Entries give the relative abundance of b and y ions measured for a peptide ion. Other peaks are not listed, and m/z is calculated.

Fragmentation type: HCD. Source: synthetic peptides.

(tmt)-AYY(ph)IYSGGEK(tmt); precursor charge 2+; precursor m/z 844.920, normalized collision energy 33
	301.207(100) b(1)
	376.276(67) y(1)
	464.271(50) b(2)
	505.318(15) y(2)
	562.340(18) y(3)
	619.361(51) y(4)
	706.393(57) y(5)
	707.300(55) b(3)
	820.384(48) b(4)
	869.457(71) y(6)
	982.541(33) y(7)
	983.448(30) b(5)
	1070.480(8) b(6)
	1225.570(20) y(8)
	1313.565(19) b(9)
	1388.634(38) y(9)

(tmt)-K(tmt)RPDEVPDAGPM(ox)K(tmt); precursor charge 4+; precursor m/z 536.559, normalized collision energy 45
	262.159(1) y(2)^2
	294.218(1) b(1)^2
	310.686(56) y(3)^2
	319.208(43) b(4)^3
	339.196(7) y(4)^2
	362.222(24) b(5)^3
	372.268(8) b(2)^2
	376.276(88) y(1)
	395.245(7) b(6)^3
	420.795(3) b(3)^2
	427.596(5) b(7)^3
	465.938(26) b(8)^3
	478.308(100) b(4)^2
	523.311(45) y(2)
	542.829(68) b(5)^2
	587.428(3) b(1)
	592.364(23) b(6)^2
	620.364(9) y(3)
	640.890(7) b(7)^2
	677.385(5) y(4)
	698.403(97) b(8)^2
	733.922(6) b(9)^2
	748.422(6) y(5)
	762.433(9) b(10)^2
	955.609(3) b(4)
	1084.651(2) b(5)

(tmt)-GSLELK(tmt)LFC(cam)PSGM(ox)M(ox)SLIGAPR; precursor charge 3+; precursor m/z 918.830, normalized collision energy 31
	175.119(5) y(1)
	272.172(13) y(2)
	287.192(4) b(1)
	343.209(4) y(3)
	374.224(4) b(2)
	400.230(14) y(4)
	487.308(5) b(3)
	513.314(5) y(5)
	543.850(30) b(6)^2
	600.392(42) b(7)^2
	616.350(14) b(4)
	624.807(9) y(12)^2
	626.398(3) y(6)
	673.926(72) b(8)^2
	704.823(3) y(13)^2
	713.430(7) y(7)
	729.434(5) b(5)
	753.941(100) b(9)^2
	802.468(3) b(10)^2
	845.984(12) b(11)^2
	874.495(14) b(12)^2
	948.012(3) b(13)^2
	1065.046(3) b(15)^2
	1070.070(5) y(17)^2
	1086.692(3) b(6)
	1121.588(10) b(16)^2
	1134.591(3) y(18)^2
	1178.130(6) b(17)^2
	1206.641(5) b(18)^2
	1242.159(7) b(19)^2
	1248.608(24) y(12)
	1346.845(7) b(8)
	1506.875(6) b(9)

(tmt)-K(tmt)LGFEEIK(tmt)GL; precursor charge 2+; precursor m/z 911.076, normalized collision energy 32
	546.381(30) y(3)
	581.847(6) b(6)^2
	587.428(53) b(1)
	638.389(4) b(7)^2
	659.465(22) y(4)
	700.512(21) b(2)
	757.534(7) b(3)
	788.508(14) y(5)
	817.018(100) b(8)^2
	845.529(36) b(9)^2
	904.602(10) b(4)
	917.551(8) y(6)
	1033.645(14) b(5)
	1064.619(7) y(7)
	1121.640(28) y(8)
	1162.687(25) b(6)
	1234.724(28) y(9)
	1275.771(15) b(7)

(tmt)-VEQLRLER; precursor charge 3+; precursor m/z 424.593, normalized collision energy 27
	175.119(49) y(1)
	209.126(3) y(3)^2
	287.177(3) y(4)^2
	304.162(12) y(2)
	329.239(21) b(1)
	343.719(5) y(5)^2
	407.748(100) y(6)^2
	417.246(38) y(3)
	428.266(25) b(5)^2
	458.281(75) b(2)
	472.270(10) y(7)^2
	484.808(6) b(6)^2
	549.329(62) b(7)^2
	586.340(24) b(3)
	699.424(3) b(4)

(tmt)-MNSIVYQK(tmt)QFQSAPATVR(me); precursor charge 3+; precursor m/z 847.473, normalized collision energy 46
	189.135(100) y(1)
	288.203(9) y(2)
	358.208(4) y(7)^2
	361.211(50) b(1)
	389.251(4) y(3)
	422.238(2) y(8)^2
	460.288(2) y(4)
	475.254(55) b(2)
	557.341(18) y(5)
	562.286(93) b(3)
	628.378(9) y(6)
	675.370(55) b(4)
	711.913(7) b(8)^2
	715.410(8) y(7)
	774.438(41) b(5)
	775.942(7) b(9)^2
	843.468(5) y(8)
	849.476(4) b(10)^2
	913.505(3) b(11)^2
	937.501(10) b(6)
	990.537(7) y(9)
	1065.560(8) b(7)
	1118.595(4) y(10)

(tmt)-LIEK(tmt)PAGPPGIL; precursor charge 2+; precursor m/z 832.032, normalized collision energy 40
	245.186(3) y(2)
	343.254(57) b(1)
	399.260(17) y(4)
	456.338(28) b(2)
	496.313(50) y(5)
	553.334(5) y(6)
	555.868(40) b(6)^2
	584.379(100) b(7)^2
	585.381(41) b(3)
	632.905(15) b(8)^2
	681.431(2) b(9)^2
	709.942(32) b(10)^2
	721.424(9) y(8)
	766.484(4) b(11)^2
	942.639(17) b(4)
	1039.692(3) b(5)
	1078.682(4) y(9)
	1110.729(6) b(6)
	1167.750(7) b(7)
	1207.725(2) y(10)
	1264.803(1) b(8)
	1320.809(2) y(11)

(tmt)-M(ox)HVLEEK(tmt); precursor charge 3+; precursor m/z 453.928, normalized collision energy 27
	257.636(36) b(2)^2
	307.170(94) b(3)^2
	363.712(35) b(4)^2
	374.226(11) y(4)^2
	376.276(40) y(1)
	428.233(22) b(5)^2
	492.755(8) b(6)^2
	505.318(64) y(2)
	514.265(83) b(2)
	613.333(23) b(3)
	634.361(100) y(3)
	747.445(74) y(4)

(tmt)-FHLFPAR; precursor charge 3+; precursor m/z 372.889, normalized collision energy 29
	172.108(10) y(3)^2
	175.119(23) y(1)
	245.642(3) y(4)^2
	246.156(4) y(2)
	257.652(30) b(2)^2
	314.194(14) b(3)^2
	343.209(88) y(3)
	370.714(1) y(6)^2
	377.239(27) b(1)
	387.729(1) b(4)^2
	490.277(41) y(4)
	514.298(100) b(2)
	603.361(14) y(5)
	627.382(16) b(3)
	774.450(2) b(4)

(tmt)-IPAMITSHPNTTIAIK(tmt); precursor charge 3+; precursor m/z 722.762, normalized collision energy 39
	343.254(100) b(1)
	376.276(73) y(1)
	440.307(2) b(2)
	489.360(49) y(2)
	511.344(17) b(3)
	540.807(7) b(8)^2
	543.840(7) y(8)^2
	560.397(92) y(3)
	589.334(1) b(9)^2
	612.369(3) y(9)^2
	642.385(48) b(4)
	646.355(8) b(10)^2
	655.885(1) y(10)^2
	673.481(32) y(4)
	696.879(3) b(11)^2
	706.409(2) y(11)^2
	747.403(2) b(12)^2
	755.469(22) b(5)
	774.529(23) y(5)
	803.945(1) b(13)^2
	839.463(3) b(14)^2
	856.516(21) b(6)
	875.576(17) y(6)
	912.516(11) y(15)^2
	943.548(35) b(7)
	989.619(12) y(7)
	1080.607(9) b(8)
	1086.672(46) y(8)
	1223.731(1) y(9)
	1310.763(1) y(10)
	1411.811(1) y(11)

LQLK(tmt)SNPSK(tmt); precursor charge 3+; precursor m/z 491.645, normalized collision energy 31
	242.150(19) b(2)
	280.684(26) y(3)^2
	355.234(2) b(3)
	356.750(6) b(4)^2
	376.276(13) y(1)
	400.266(2) b(5)^2
	457.287(2) b(6)^2
	463.308(15) y(2)
	559.850(12) y(6)^2
	560.361(100) y(3)
	616.392(23) y(7)^2
	674.403(5) y(4)
	680.422(1) y(8)^2
	712.492(3) b(4)
	761.435(8) y(5)
	799.524(2) b(5)
	913.567(8) b(6)

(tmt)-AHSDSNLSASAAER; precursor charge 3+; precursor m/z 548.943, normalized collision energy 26
	175.119(7) y(1)
	263.153(5) b(3)^2
	320.666(15) b(4)^2
	364.182(15) b(5)^2
	375.199(5) y(3)
	402.714(3) y(8)^2
	421.204(100) b(6)^2
	438.266(7) b(2)
	446.236(12) y(4)
	477.746(60) b(7)^2
	503.252(4) y(10)^2
	521.262(25) b(8)^2
	533.268(36) y(5)
	556.780(7) b(9)^2
	600.296(5) b(10)^2
	604.305(45) y(6)
	640.325(4) b(4)
	691.337(92) y(7)
	727.357(4) b(5)
	804.421(11) y(8)
	841.400(13) b(6)
	918.464(5) y(9)

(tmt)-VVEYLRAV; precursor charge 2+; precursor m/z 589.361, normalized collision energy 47
	118.086(10) y(1)
	189.123(6) y(2)
	329.239(45) b(1)
	345.224(9) y(3)
	428.307(33) b(2)
	458.309(5) y(4)
	495.303(4) b(6)^2
	557.350(100) b(3)
	621.372(16) y(5)
	720.413(39) b(4)
	750.414(9) y(6)
	833.497(7) b(5)
	849.483(14) y(7)